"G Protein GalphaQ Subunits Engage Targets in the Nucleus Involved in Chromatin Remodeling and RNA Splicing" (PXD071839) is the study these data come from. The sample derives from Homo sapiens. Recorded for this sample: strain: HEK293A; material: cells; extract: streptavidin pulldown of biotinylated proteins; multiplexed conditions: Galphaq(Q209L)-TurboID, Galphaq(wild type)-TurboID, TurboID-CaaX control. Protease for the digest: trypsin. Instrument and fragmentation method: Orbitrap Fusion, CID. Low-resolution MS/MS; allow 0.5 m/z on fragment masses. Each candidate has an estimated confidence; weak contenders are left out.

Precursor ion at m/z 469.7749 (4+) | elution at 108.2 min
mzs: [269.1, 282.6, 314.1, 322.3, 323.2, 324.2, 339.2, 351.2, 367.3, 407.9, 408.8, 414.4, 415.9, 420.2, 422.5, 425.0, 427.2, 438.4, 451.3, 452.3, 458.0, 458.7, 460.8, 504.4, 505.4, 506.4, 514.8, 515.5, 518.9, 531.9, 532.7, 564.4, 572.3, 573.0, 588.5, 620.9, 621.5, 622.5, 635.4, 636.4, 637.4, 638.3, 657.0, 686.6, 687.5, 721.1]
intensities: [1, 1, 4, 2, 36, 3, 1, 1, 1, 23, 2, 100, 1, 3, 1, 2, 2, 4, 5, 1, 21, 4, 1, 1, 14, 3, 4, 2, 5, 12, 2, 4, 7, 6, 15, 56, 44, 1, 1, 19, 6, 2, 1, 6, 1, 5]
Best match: [TMTpro]-ISMPDVDLHLK[TMTpro]
Match probability: 0.99
Could also be: none in contention
Modifications: a TMTpro tag on the N-terminus and a TMTpro tag on K11
Elemental formula: C72[13C]14H144N16[15N]4O23S
Precursor mass error: -4.3 ppm
Share of listed intensity explained: 67%
Bond coverage: 8 of 10
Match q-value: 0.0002
Species: Homo sapiens
Order taken from the database: I1-S2, V6-D7
Ions assigned: y1 +K[TMTpro] = 451.3, y2 +L = 564.4, y4++ +LH = 407.9, y6++ +VD = 514.8, y7++ +D = 572.3, y8++ +P = 620.9, y8+++ = 414.4, y9++ +M = 686.6, y9+++ = 458.0, b2 +[TMTpro]-IS = 505.4, b3 +M = 636.4, b7++ = 531.9, b8++ +L = 588.5, y1 isotope = 452.3, b2 isotope = 506.4, b3 isotope = 637.4